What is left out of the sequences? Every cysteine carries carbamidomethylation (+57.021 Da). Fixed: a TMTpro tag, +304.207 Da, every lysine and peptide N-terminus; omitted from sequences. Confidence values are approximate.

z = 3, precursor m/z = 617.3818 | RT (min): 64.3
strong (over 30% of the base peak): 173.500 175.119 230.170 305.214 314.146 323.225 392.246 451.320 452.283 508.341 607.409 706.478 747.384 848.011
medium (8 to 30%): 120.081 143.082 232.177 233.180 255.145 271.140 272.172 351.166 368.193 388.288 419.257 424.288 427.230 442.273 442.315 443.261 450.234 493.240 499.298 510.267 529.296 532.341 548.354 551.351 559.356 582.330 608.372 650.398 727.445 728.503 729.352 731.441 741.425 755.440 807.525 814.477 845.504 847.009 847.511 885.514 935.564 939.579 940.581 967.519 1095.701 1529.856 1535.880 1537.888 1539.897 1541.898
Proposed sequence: FVGFPDKK (0.99)
Modifications: only the fixed ones | Calculated mass: 1849.1283 Da | Matched intensity: 23% | Precursor neutral mass: 1849.124 Da
Fragment assignments:
- 451.320: y1
- 442.315: y2++
- 1095.701: y4
- 548.354: y4++
- 650.398: y6++
- 452.283: b1
- 551.351: b2
- 608.372: b3
- 755.440: b4
- 967.519: b6
- 424.288: a1
- 727.445: a4
- 120.081: imm(F)
- 305.214: tag ion

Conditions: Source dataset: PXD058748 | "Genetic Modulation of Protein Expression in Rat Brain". This sample is of Rattus norvegicus origin. The sample: material: whole brain. Proteins were subjected to digestion with trypsin. Fragment spectra were generated by HCD and measured on Orbitrap Fusion.